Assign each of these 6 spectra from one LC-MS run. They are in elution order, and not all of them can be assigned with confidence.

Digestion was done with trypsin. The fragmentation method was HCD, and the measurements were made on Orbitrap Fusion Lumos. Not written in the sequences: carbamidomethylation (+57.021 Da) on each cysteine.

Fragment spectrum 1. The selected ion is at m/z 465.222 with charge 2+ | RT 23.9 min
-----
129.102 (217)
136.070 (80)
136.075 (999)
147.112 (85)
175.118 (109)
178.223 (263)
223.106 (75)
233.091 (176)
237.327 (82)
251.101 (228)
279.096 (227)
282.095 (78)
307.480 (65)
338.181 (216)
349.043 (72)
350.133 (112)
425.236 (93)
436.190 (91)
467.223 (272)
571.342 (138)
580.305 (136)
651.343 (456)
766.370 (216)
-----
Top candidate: YDAIEYR
Posterior probability: 99%
Other candidates: none close
Precursor neutral mass: 928.429 Da | Peptide ends: one end was not made by the enzyme
Peak assignments:
136.075  immonium Y
651.343  y5
467.223  y3
251.101  a2
279.096  b2
766.370  y6
338.181  y2
580.305  y4
350.133  b3
175.118  y1

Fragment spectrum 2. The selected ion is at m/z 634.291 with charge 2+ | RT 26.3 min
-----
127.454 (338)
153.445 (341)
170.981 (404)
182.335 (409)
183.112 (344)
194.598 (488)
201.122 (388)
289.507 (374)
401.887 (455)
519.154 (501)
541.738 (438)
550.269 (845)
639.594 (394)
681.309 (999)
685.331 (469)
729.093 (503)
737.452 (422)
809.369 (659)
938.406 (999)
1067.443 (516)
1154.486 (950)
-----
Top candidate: no confident match
Precursor neutral mass: 1266.567 Da

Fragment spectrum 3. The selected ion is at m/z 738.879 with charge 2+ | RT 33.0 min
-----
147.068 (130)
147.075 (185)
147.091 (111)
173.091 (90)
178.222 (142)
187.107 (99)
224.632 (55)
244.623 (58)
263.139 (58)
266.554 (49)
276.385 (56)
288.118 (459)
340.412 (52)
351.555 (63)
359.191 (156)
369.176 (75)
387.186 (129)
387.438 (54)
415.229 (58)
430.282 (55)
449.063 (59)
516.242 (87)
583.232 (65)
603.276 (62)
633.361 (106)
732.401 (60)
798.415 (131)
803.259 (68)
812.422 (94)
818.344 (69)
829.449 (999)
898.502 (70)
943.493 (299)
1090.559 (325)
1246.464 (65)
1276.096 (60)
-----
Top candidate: TADVFNPSTGQAVR(me)
Posterior probability: 35%
Other candidates: none close
Precursor neutral mass: 1475.743 Da
Peak assignments:
829.449  y8
288.118  b3
1090.559  y10
943.493  y9
359.191  a4
387.186  b4
812.422  y8-17
173.091  b2
516.242  b5-18
369.176  b4-18
732.401  y7
415.229  y8^2

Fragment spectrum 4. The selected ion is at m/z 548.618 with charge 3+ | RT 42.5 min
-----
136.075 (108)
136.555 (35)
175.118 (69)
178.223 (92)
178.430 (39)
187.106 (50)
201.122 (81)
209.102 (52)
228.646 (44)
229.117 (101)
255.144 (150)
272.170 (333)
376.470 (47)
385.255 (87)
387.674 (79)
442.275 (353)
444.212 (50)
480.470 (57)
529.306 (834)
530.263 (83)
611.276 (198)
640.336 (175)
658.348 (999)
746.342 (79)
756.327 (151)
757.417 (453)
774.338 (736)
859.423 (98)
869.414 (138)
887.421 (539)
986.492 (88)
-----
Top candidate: none found
Precursor neutral mass: 1642.832 Da

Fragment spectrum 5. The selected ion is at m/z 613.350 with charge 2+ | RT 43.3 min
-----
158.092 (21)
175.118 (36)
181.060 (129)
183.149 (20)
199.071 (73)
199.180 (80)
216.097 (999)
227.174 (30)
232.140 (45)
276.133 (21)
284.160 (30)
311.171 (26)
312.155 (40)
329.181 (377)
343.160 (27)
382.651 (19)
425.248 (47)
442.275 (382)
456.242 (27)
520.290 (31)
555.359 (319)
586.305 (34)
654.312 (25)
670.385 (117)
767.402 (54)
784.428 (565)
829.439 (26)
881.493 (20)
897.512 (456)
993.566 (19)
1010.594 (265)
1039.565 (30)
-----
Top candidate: no confident match
Precursor neutral mass: 1224.685 Da

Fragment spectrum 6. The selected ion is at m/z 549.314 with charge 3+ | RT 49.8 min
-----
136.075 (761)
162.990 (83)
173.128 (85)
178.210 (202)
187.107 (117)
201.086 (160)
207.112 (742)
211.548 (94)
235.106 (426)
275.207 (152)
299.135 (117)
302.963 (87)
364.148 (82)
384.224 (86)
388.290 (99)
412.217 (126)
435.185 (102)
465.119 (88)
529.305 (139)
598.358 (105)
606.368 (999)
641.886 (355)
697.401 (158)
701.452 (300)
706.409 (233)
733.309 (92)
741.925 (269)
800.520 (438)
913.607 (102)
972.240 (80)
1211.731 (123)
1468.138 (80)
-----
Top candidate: YAEAPSNIVE(me)ALVKK
Posterior probability: 55%
Other candidates: YAEAPSNIVEALVK(me)K, probability 15%
Precursor neutral mass: 1644.920 Da
Peak assignments for the leading candidate:
606.368  y11^2
136.075  immonium Y
207.112  a2
800.520  y7
235.106  b2
641.886  y12^2
701.452  y6
741.925  y14^2
706.409  y13^2
201.086  int AE
697.401  y13-18^2
275.207  y2
412.217  int PSNI
1211.731  y11
299.135  int PSN
435.185  b4
913.607  y8
733.309  b7
364.148  b3